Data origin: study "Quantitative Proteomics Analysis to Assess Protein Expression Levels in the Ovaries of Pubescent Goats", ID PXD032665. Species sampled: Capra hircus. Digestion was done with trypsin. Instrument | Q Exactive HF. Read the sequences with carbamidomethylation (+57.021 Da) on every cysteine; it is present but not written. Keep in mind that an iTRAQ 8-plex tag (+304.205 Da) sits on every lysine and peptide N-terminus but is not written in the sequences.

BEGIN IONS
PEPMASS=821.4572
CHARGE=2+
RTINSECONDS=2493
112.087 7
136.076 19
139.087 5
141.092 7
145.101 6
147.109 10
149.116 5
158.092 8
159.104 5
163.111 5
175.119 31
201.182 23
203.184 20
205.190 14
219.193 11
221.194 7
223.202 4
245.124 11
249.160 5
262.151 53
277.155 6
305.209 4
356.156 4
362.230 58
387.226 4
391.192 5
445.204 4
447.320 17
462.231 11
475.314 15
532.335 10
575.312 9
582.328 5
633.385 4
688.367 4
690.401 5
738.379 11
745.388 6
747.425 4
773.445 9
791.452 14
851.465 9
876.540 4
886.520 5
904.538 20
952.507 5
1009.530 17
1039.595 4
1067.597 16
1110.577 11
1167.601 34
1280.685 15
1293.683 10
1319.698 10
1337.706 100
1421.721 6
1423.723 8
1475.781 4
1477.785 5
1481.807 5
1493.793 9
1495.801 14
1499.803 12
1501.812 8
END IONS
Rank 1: GLGTGTLYIAESR
ID confidence: confident
Could also be: none close
Mods: only the fixed ones; Monoisotopic mass: 1640.9040 Da; Bond coverage: 12 of 12; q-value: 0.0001; Neutral mass: 1640.900 Da; Order not fixed by the main ion series: none
Explained peaks:
112.087: immonium R-NH3
136.076: immonium Y
158.092: y1-NH3+
175.119: y1+
245.124: y2-NH3+
249.160: int(LY-CO)
262.151: y2+
277.155: int(LY)
362.230: b1+
391.192: y3+
445.204: y4-NH3+
447.320: a2+
462.231: y4+
475.314: b2+
532.335: b3+
575.312: y5+
633.385: b4+
690.401: b5+
738.379: y6+
773.445: b6-H2O+
791.452: b6+
851.465: y7+
876.540: a7+
886.520: b7-H2O+
904.538: b7+
952.507: y8+
1009.530: y9+
1067.597: b8+
1110.577: y10+
1167.601: y11+
1280.685: y12+